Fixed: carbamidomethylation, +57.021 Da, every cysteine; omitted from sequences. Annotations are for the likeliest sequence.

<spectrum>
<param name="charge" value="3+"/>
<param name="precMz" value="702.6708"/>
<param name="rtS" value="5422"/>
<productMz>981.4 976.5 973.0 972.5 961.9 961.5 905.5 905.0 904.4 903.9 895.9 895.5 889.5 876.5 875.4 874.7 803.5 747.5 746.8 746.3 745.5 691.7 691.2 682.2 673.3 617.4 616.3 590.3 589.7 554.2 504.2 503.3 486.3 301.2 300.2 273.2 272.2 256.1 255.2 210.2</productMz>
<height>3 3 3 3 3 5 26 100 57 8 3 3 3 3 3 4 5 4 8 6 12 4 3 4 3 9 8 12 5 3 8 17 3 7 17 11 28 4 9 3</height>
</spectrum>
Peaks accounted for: y5 (503.3); y6 +L (616.3); y7 +E (745.5); y16++ (903.9); b2 +WI (300.2); a2 (272.2); y5 isotope (504.2)
Shortlist:
* WIGEDKLECTEELGDAIK, probability 90%
Modified residues: only the fixed ones | Molecular formula: C91H144N22O33S | Monoisotopic mass: 2104.9987 Da | Precursor error: -3.9 ppm | Matched intensity: 23% | Bonds covered: 4 of 17 | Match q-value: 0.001 | Source protein: Clathrin heavy chain linker core motif domain-containing protein (AB1Y20_005213, A0AB34J3M4)

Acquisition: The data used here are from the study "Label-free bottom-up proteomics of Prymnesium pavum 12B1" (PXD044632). Sample from Prymnesium parvum. The sample: strain: 12B1; material: lyophilized cell pellet; extract: tryptic peptides (urea/SDS lysate). Digestion of the proteins employed trypsin. Instrument used: Orbitrap Fusion. Fragmentation used: CID. MS2 resolution: low (0.5 m/z tolerance).